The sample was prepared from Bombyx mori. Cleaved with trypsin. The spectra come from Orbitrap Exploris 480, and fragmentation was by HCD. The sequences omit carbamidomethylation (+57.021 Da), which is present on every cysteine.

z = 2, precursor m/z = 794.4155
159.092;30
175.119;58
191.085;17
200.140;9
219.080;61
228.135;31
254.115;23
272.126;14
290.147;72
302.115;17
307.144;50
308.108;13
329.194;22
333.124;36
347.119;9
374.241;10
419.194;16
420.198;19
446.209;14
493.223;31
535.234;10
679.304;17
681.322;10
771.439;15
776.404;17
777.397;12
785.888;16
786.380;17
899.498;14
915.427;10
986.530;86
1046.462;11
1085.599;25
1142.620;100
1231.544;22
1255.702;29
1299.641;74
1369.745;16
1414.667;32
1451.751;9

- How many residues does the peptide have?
  Its length is 15 residues.

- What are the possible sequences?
  M[Oxidation]ANLGVSQTELVGPR
Confidence in the match: confident

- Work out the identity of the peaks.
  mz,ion
175.119,y1
191.085,a2
200.140,internal-NL-CO
219.080,b2
228.135,internal-NL
329.194,y3
333.124,b3
446.209,b4
771.439,y7
899.498,y8
986.530,y9
1085.599,y10
1142.620,y11
1255.702,y12
1299.641,b13-NH3
1369.745,y13

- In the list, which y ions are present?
  y1, y3, y7, y8, y9, y10, y11, y12 and y13.

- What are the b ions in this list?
  b2, b3 and b4.